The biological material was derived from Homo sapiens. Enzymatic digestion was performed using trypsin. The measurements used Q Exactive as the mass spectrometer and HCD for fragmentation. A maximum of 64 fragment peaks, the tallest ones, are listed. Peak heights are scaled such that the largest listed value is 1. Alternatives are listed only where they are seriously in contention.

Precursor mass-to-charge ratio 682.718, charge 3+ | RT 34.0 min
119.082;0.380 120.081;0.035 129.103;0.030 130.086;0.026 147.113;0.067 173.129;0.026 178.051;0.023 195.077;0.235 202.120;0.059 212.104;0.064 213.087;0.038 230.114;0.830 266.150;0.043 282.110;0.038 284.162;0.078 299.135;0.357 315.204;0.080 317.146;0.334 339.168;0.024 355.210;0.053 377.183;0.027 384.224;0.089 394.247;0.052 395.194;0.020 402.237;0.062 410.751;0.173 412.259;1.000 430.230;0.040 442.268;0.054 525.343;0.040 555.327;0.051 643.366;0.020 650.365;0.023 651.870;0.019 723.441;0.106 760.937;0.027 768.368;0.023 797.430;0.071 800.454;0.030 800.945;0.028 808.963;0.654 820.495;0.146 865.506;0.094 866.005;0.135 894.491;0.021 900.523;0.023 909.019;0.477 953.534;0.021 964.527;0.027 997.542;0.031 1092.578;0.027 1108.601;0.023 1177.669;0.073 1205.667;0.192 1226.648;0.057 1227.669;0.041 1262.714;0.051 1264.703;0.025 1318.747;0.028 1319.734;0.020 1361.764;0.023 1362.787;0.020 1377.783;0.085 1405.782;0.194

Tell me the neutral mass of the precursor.
Using (m/z − 1.00728) × 3, the mass is 2045.132 Da.

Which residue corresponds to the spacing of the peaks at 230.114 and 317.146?
The interval measures 87.032 and matches serine (S), residue mass 87.032.

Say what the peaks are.
immonium F (120.081); y1-H2O (129.103); y1-NH3 (130.086); y1 (147.113); a2 (202.120); b2-H2O (212.104); b2-NH3 (213.087); b2 (230.114); int PPA (266.150); b3-H2O (299.135); y3 (315.204); b3 (317.146); int PTR (355.210); y4-H2O (394.247); y8-NH3^2+ (402.237); y8^2+ (410.751); y4 (412.259); b4 (430.230); y5 (525.343); int PTRPPT (650.365); y7 (723.441); y15-NH3^2+ (800.454); y15^2+ (808.963); y8 (820.495); y16^2+ (865.506); y16^2+ isotope (866.005); y17^2+ (909.019); b11 (1226.648); y12 (1262.714)

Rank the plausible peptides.
TQSLPTRPPTFPPTIPPAK (prob. 0.99)

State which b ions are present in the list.
b2, b3, b4 and b11.

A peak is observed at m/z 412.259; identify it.
You are looking at y4 at m/z 412.259, which corresponds to the last 4 residues (PPAK), charge 1+.

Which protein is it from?
Collagen alpha-1(XIV) chain (COL14A1, Q05707), residues 1005 to 1023.

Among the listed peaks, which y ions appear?
y1, y3, y4, y5, y7, y8, y12, y15, y16 and y17.